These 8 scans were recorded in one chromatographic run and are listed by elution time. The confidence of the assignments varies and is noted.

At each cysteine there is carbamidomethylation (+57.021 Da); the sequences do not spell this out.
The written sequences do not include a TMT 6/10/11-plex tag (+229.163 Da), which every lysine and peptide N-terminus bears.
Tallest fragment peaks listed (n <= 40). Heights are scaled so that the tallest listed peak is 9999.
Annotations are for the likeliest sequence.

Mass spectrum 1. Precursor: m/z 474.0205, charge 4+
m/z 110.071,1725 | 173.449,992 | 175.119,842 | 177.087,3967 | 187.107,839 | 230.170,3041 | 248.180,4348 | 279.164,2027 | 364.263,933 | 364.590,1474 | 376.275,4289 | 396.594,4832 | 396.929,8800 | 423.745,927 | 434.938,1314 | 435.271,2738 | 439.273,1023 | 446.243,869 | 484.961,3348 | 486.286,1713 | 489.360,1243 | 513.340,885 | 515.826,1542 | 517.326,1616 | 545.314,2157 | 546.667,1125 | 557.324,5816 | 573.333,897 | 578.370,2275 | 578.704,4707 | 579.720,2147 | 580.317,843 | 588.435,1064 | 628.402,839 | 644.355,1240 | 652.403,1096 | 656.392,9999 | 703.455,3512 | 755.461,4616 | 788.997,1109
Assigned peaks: no assignments
Candidate: no reliable match

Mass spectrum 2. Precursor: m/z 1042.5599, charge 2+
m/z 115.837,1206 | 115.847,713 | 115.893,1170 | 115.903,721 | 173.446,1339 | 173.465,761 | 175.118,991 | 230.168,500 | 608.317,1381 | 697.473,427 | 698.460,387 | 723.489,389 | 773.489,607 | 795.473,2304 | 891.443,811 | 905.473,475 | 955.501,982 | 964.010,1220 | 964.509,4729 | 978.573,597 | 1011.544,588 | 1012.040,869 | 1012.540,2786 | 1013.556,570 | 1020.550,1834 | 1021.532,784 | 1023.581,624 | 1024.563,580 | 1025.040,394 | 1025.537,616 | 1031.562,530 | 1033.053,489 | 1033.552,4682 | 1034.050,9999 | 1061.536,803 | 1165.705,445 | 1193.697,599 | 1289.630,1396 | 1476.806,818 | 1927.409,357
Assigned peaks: 175.118 y1 | 230.168 whole tag | 608.317 y5 | 795.473 b3 | 891.443 y8 | 955.501 b14^2 | 1023.581 b5 | 1033.552 precursor-H2O^2 | 1034.050 precursor-NH3^2 | 1061.536 y10 | 1193.697 b7 | 1289.630 y12 | 1476.806 b10
Candidate: AKDVEAVPGEGFQTR with a sodium ion in place of a proton (+21.982 Da) (unlocalised)
Posterior probability: 40%
Also possible: anything else (confidence 60%)

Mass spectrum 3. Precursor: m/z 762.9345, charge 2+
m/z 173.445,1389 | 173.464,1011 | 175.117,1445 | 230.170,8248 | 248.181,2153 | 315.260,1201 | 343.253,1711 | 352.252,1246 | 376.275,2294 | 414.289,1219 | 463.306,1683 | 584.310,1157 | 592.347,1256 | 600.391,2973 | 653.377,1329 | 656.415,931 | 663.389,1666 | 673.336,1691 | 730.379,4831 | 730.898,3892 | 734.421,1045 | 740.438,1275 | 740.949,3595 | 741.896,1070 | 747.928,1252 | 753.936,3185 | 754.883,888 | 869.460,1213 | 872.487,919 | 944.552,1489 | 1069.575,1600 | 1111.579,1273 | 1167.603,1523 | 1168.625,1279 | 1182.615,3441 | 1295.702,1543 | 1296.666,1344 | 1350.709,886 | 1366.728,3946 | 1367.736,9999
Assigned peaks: no assignments
Candidate: no confident match

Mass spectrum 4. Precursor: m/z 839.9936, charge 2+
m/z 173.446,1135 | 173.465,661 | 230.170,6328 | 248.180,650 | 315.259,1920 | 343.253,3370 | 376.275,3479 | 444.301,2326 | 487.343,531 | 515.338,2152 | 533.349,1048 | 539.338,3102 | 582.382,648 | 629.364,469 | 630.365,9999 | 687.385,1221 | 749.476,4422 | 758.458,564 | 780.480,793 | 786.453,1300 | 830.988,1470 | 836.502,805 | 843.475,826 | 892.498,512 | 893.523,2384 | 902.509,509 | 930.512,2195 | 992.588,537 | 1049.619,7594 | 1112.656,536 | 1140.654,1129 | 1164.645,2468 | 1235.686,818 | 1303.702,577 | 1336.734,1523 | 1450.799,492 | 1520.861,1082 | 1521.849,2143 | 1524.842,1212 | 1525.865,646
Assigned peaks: 230.170 whole tag | 315.259 a1 | 343.253 b1 | 376.275 y1 | 444.301 b2 | 487.343 a3 | 515.338 b3 | 539.338 y2 | 630.365 b4 | 687.385 b5 | 749.476 y4 | 758.458 a6 | 786.453 b6 | 830.988 precursor-H2O^2 | 836.502 y5 | 843.475 b7 | 893.523 y6 | 902.509 a8 | 930.512 b8 | 992.588 y7 | 1049.619 y8 | 1112.656 a10 | 1140.654 b10 | 1164.645 y9 | 1235.686 y10 | 1303.702 b11 | 1336.734 y11
Candidate: LTAN[Deamidated]GVGSPIYK
Posterior probability: 99%
Also possible: n/a
Modified residues: deamidation on N4

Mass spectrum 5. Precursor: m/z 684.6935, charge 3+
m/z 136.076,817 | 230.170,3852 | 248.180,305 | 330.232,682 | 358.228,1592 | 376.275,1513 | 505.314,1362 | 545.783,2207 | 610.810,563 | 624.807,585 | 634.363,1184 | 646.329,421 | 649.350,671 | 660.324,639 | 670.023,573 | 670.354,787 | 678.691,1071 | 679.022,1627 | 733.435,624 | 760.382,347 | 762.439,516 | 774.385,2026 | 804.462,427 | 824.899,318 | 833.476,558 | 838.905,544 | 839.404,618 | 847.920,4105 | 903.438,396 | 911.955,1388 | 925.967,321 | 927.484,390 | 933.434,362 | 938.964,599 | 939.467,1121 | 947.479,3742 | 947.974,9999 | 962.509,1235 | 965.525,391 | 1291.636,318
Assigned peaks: no assignments
Candidate: no confident match

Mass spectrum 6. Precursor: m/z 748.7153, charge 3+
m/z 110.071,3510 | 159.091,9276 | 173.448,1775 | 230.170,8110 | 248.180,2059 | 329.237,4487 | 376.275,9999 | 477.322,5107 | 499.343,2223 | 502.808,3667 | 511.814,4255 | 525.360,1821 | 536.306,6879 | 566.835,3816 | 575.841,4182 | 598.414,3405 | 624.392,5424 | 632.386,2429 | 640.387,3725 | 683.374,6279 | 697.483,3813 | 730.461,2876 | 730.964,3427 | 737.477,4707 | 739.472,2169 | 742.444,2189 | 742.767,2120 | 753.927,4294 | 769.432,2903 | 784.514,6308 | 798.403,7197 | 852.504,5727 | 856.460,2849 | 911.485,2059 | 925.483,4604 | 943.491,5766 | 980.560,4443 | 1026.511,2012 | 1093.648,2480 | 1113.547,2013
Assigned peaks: 159.091 immonium W | 230.170 whole tag | 329.237 b1 | 376.275 y1 | 525.360 b3 | 536.306 y2 | 640.387 b4 | 683.374 y3 | 769.432 b5 | 798.403 y4 | 856.460 b6 | 911.485 y5 | 925.483 b7-H2O | 943.491 b7 | 1026.511 y6 | 1113.547 y7
Candidate: VPVDESSWSDLDFCK as its M+2 isotope
Posterior probability: 90%
Also possible: n/a
Modified residues: only the fixed ones

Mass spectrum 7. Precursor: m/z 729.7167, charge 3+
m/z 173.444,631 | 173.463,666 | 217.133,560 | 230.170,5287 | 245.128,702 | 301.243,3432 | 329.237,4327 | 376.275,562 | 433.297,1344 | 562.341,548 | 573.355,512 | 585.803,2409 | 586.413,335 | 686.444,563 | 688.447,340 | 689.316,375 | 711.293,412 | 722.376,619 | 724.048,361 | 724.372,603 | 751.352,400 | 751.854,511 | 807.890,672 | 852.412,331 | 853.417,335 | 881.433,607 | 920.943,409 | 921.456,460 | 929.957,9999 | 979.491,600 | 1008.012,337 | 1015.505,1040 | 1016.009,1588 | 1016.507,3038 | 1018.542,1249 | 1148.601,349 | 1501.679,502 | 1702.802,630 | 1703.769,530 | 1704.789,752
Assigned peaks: 217.133 int PF-CO | 230.170 whole tag | 245.128 int PF | 301.243 a1 | 329.237 b1 | 376.275 y1 | 433.297 y2 | 562.341 y3 | 573.355 b3 | 686.444 b4 | 711.293 int PFISED[Cation:Na] | 722.376 y4 | 724.048 precursor-NH3^3 | 751.352 y11^2 | 751.854 y11^2 isotope | 807.890 y12^2 | 881.433 y13^2 | 920.943 y14-H2O^2 | 921.456 y14-NH3^2 | 929.957 y14^2 | 1148.601 y8 | 1501.679 y11
Candidate: VPFISEDIALECEGK with a sodium ion in place of a proton (+21.982 Da); the site is not settled
Posterior probability: 90%
Also possible: n/a

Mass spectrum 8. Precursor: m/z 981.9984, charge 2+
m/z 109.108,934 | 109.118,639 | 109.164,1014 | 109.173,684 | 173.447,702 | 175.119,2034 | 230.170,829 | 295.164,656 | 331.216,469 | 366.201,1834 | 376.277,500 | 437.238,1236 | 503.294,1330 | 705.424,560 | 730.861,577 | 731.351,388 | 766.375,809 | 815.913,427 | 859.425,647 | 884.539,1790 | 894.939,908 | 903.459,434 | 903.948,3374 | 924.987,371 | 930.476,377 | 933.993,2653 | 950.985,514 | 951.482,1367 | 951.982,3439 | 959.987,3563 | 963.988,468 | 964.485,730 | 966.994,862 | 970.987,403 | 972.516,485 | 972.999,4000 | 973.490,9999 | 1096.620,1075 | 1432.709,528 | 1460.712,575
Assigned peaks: 175.119 y1 | 230.170 whole tag | 331.216 b1 | 503.294 y5 | 972.999 precursor-H2O^2 | 973.490 precursor-NH3^2 | 1432.709 a10 | 1460.712 b10
Candidate: TFMTNLVSWEAVSAR with a sodium ion in place of a proton (+21.982 Da) (unlocalised)
Posterior probability: 40%
Also possible: anything else (confidence 60%)

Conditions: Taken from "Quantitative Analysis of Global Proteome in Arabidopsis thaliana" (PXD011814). The sample under study is from Arabidopsis thaliana. Conditions of this sample: material: seedling. The peptides result from digestion with trypsin. Instrument: Q Exactive; fragmentation: HCD.